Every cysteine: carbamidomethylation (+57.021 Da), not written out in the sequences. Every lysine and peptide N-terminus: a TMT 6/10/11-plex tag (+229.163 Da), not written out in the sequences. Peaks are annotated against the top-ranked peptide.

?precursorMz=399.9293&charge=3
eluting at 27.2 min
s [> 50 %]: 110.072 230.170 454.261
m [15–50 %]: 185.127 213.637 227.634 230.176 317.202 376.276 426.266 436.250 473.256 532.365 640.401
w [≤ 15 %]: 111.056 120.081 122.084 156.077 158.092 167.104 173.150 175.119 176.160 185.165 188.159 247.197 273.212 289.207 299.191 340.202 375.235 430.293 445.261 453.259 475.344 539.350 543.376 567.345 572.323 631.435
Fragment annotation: 454.261 b2, 230.170 cleaved tag, 110.072 immonium H, 532.365 y3, 376.276 y1, 317.202 b1, 426.266 a2, 436.250 b2-H2O, 227.634 b2 2+, 631.435 y4, 567.345 b3, 475.344 y2, 539.350 a3, 289.207 a1
Putative peptide: SHLVGVK - fairly confident, 90%
Formula: C49[13C]8H98N12[15N]2O13 | Bond coverage: 6 of 6 | Measured neutral mass: 1196.766 Da | Order not shown by the fragments: none

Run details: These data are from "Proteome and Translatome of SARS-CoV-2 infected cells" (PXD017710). Source species: Homo sapiens. Digestion protease: trypsin. Fragmentation: HCD; instrument: Q Exactive HF.